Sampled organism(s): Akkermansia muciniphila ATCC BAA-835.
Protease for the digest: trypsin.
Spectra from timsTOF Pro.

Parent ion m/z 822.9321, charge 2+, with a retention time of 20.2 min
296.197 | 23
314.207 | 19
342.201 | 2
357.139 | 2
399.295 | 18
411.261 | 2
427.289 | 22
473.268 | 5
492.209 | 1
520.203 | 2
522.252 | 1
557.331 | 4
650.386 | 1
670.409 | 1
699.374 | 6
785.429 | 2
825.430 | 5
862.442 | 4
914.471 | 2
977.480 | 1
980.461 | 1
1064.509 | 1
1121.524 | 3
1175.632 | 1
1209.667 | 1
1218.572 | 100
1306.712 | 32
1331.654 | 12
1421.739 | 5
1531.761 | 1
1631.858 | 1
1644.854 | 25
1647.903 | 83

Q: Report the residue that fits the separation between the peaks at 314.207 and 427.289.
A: Between the peaks lies a gap of 113.082, matching leucine or isoleucine (L/I), for which the residue mass is 113.084.

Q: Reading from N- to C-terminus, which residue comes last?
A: R, that is, arginine.

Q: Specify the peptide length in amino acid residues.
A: 15 amino acid residues.

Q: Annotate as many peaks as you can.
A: 699.374: y6, 862.442: y7 +Y, 977.480: y8 +D, 1064.509: y9 +S, 1121.524: y10 +G, 1218.572: y11 +P, 1331.654: y12 +I, 1531.761: y14 +SL, 314.207: b3 +LSL, 427.289: b4 +I, 296.197: b3-H2O, 650.386: b7-H2O, 399.295: a4, 1644.854: p, 357.139: internal PGSD, 411.261: internal SLIP, 520.203: internal PGSDY

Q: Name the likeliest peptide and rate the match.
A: {"LSLIPGSDYPQIADR": "99%"}

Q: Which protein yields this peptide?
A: PDZ domain-containing protein (Amuc_0119, B2ULS0), residues 153 to 167.

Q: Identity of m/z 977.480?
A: Ion: y8. m/z: 977.480. Corresponds to the last 8 residues (DYPQIADR), charge 1+.

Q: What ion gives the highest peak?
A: The peak at m/z 1218.572 is assigned to y11, which represents the last 11 residues (PGSDYPQIADR), charge 1+.